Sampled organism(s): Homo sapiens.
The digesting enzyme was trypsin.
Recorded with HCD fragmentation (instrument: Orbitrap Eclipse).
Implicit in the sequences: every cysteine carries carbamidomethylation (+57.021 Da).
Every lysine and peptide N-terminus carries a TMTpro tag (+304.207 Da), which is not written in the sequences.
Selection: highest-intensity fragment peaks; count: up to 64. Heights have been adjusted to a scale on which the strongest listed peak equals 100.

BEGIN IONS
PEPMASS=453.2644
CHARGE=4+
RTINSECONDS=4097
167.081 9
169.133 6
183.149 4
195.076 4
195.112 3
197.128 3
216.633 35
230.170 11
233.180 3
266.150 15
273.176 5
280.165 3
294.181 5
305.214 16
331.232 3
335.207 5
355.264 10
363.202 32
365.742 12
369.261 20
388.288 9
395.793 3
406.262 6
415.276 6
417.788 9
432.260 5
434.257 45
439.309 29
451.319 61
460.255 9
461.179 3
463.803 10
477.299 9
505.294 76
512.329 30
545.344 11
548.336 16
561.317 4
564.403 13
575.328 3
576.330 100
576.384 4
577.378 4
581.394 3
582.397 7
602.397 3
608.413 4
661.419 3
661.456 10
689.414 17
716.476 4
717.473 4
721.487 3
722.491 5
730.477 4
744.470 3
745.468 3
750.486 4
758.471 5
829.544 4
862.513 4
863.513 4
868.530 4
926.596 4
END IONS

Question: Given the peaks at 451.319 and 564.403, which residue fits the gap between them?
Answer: The gap is 113.084, which matches leucine or isoleucine (L/I), residue mass 113.084.

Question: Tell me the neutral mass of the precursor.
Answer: First m/z − 1.00728, then × 4: 1809.028 Da.

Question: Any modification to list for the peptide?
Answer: Yes, the peptide is modified: phosphorylation on S8.

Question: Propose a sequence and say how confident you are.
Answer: EAALPPVS[+79.9663]PLK 0.99

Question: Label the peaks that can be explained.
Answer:
451.32  y1
564.40  y2
661.46  y3
331.23  y3 2+
561.32  y7 2+
434.26  b1
505.29  b2
576.33  b3
689.41  b4
730.48  y4-H3PO4
365.74  y4-H3PO4 2+
829.54  y5-H3PO4
415.28  y5-H3PO4 2+
926.60  y6-H3PO4
463.80  y6-H3PO4 2+
512.33  y7-H3PO4 2+
406.26  a1
477.30  a2
548.34  a3
661.42  a4
169.13  PV-CO internal
195.11  PP internal
197.13  PV internal
294.18  PPV internal
461.18  PPVS[+79.9663] internal
305.21  cleaved tag

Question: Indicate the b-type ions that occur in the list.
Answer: b1, b2, b3 and b4.

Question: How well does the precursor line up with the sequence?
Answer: The deviation from the calculated m/z of 453.2647 is -0.7 ppm.